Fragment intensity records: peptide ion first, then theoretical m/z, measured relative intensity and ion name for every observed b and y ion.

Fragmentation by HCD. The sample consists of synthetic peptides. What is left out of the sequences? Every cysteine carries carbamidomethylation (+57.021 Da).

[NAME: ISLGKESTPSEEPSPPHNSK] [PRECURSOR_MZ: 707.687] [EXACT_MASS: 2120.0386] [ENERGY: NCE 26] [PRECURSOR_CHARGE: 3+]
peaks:
147.11;0.02 = y1
201.12;0.14 = b2
234.14;0.04 = y2
340.18;0.24 = y6++
348.19;0.06 = y3
432.22;0.91 = y8++
485.25;0.03 = y4
496.74;0.07 = y9++
499.32;0.03 = b5
500.77;0.03 = b10++
561.26;0.02 = y10++
565.29;0.12 = b11++
582.30;0.08 = y5
628.37;0.02 = b6
629.81;0.25 = b12++
653.31;0.22 = y12++
678.34;0.03 = b13++
679.35;0.53 = y6
703.83;0.03 = y13++
715.40;0.04 = b7
721.85;0.05 = b14++
747.35;0.02 = y14++
766.38;0.13 = y7
811.87;0.03 = y15++
816.45;0.27 = b8
863.44;1.00 = y8
875.92;0.02 = y16++
887.44;0.05 = b17++
904.43;0.12 = y17++
944.46;0.05 = b18++
960.97;0.13 = y18++
987.97;0.02 = b19++
992.48;0.08 = y9
1000.53;0.06 = b10
1004.48;0.12 = y19++
1121.52;0.03 = y10
1129.57;0.13 = b11
1208.55;0.03 = y11
1258.62;0.30 = b12

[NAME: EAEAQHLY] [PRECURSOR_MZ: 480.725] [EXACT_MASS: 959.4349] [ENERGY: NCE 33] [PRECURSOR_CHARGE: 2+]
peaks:
182.08;0.74 = y1
201.09;0.48 = b2
295.17;0.20 = y2
316.16;0.05 = y5++
330.13;0.04 = b3
432.22;1.00 = y3
560.28;0.21 = y4
631.32;0.71 = y5
666.28;0.06 = b6
760.36;0.38 = y6
831.40;0.09 = y7

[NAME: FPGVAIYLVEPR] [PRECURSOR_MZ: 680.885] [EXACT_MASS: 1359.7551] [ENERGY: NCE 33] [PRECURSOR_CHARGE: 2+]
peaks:
175.12;0.04 = y1
245.13;0.16 = b2
272.17;0.63 = y2
302.15;0.33 = b3
401.21;0.25 = y3
445.26;0.01 = y7++
472.26;0.13 = b5
500.28;0.15 = y4
585.34;0.08 = b6
607.35;0.23 = y11++
613.37;0.26 = y5
748.40;0.03 = b7
776.43;0.77 = y6
861.49;0.02 = b8
889.51;0.48 = y7
960.56;1.00 = b9
1059.62;0.13 = y9
1089.60;0.02 = b10
1116.64;0.57 = y10
1213.69;0.07 = y11

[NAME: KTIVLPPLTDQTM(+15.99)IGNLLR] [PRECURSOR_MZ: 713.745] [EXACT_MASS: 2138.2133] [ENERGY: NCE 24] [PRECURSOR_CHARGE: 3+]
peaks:
175.12;0.20 = y1
288.20;0.13 = y2
326.72;0.07 = b6++
442.30;0.13 = b4
467.26;0.13 = y8++
515.33;0.07 = y4
555.39;0.93 = b5
572.35;0.53 = y5
652.44;0.07 = b6
654.38;0.13 = b12++
685.44;0.27 = y6
727.90;0.13 = b13++
792.92;1.00 = y14++
832.47;0.20 = y7
862.58;0.13 = b8
933.52;0.20 = y8

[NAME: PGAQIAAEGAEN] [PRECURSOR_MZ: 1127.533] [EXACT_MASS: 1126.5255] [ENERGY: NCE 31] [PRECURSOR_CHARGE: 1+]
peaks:
155.08;0.03 = b2
226.12;0.16 = b3
262.10;0.02 = y2
354.18;1.00 = b4
390.16;0.02 = y4
467.26;0.55 = b5
519.20;0.03 = y5
538.30;0.48 = b6
590.24;0.05 = y6
609.34;0.30 = b7
661.28;0.05 = y7
738.38;0.30 = b8
774.36;0.04 = y8
795.40;0.13 = b9
866.44;0.16 = b10
995.48;0.16 = b11

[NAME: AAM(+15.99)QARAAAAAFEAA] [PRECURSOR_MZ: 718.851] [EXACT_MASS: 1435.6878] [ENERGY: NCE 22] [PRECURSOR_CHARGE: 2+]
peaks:
161.09;0.05 = y2
290.13;0.10 = y3
429.72;0.04 = b9++
437.20;0.16 = y4
465.23;0.23 = b10++
489.21;0.01 = b5
500.75;0.58 = b11++
508.24;0.08 = y5
574.29;0.38 = b12++
579.28;0.06 = y6
638.81;1.00 = b13++
645.31;0.03 = b6
650.31;0.03 = y7
674.33;0.47 = b14++
716.35;0.04 = b7
787.39;0.10 = b8
858.43;0.14 = b9
929.46;0.25 = b10
948.49;0.01 = y10
1000.50;0.37 = b11
1147.59;0.16 = y12
1276.61;0.03 = b13

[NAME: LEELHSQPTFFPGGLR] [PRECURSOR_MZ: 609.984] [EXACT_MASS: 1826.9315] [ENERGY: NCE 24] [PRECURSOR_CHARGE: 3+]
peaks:
175.12;0.03 = y1
243.13;0.10 = b2
250.15;0.38 = y5++
323.69;0.11 = y6++
345.22;0.01 = y3
372.18;0.02 = b3
402.25;0.08 = y4
419.21;0.04 = b7++
467.74;0.02 = b8++
496.27;0.14 = y9++
499.30;1.00 = y5
518.26;0.11 = b9++
591.79;0.10 = b10++
622.32;0.03 = b5
646.37;0.26 = y6
665.33;0.06 = b11++
672.35;0.02 = y12++
709.35;0.02 = b6
793.44;0.27 = y7
837.41;0.20 = b7
857.93;0.06 = y15++
894.48;0.04 = y8
991.54;0.06 = y9
1035.51;0.05 = b9
1182.58;0.11 = b10
1329.65;0.06 = b11

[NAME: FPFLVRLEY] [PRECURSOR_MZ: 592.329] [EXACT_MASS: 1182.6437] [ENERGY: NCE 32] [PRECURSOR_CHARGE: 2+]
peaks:
182.08;0.10 = y1
245.13;0.36 = b2
380.73;0.01 = b6++
392.20;0.05 = b3
437.27;0.03 = b7++
501.79;0.02 = b8++
505.28;0.03 = b4
518.79;0.60 = y8++
580.31;0.11 = y4
679.38;0.37 = y5
760.45;0.02 = b6
792.46;0.68 = y6
939.53;1.00 = y7
1002.58;0.03 = b8
1036.58;0.22 = y8

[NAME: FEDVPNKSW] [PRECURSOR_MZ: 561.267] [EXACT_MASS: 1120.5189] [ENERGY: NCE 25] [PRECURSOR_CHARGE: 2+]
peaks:
205.10;0.07 = y1
277.12;0.30 = b2
292.13;0.04 = y2
316.16;0.02 = y5++
392.15;0.53 = b3
420.22;0.04 = y3
459.22;0.01 = b8++
491.21;0.13 = b4
534.27;0.03 = y4
631.32;1.00 = y5
730.39;0.10 = y6
830.40;0.02 = b7
845.42;0.33 = y7
917.44;0.08 = b8
974.46;0.05 = y8

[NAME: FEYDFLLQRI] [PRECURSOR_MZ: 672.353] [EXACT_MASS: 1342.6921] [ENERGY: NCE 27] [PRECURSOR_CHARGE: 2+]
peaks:
277.12;0.68 = b2
288.20;0.11 = y2
416.26;0.21 = y3
440.18;0.04 = b3
529.35;0.39 = y4
555.21;0.12 = b4
642.43;0.35 = y5
702.28;0.04 = b5
789.50;0.36 = y6
904.53;0.39 = y7
1067.59;1.00 = y8
1196.63;0.14 = y9

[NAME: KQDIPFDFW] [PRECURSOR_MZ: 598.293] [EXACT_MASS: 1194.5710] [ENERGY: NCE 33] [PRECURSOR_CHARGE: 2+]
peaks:
205.10;1.00 = y1
257.16;0.07 = b2
291.67;0.03 = b5++
352.17;0.35 = y2
372.19;0.13 = b3
467.19;0.02 = y3
485.27;0.57 = b4
582.32;0.03 = b5
711.31;0.21 = y5
729.39;0.06 = b6
844.42;0.33 = b7
991.49;0.17 = b8

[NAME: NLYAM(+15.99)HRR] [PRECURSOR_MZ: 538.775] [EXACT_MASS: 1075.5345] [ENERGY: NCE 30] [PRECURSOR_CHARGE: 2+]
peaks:
175.12;1.00 = y1
228.13;0.60 = b2
343.68;0.07 = y5++
391.20;0.37 = b3
425.21;0.18 = y6++
462.23;0.11 = b4
468.28;0.13 = y3
481.75;0.12 = y7++
615.31;0.06 = y4
686.35;0.13 = y5
849.41;0.09 = y6
902.43;0.26 = b7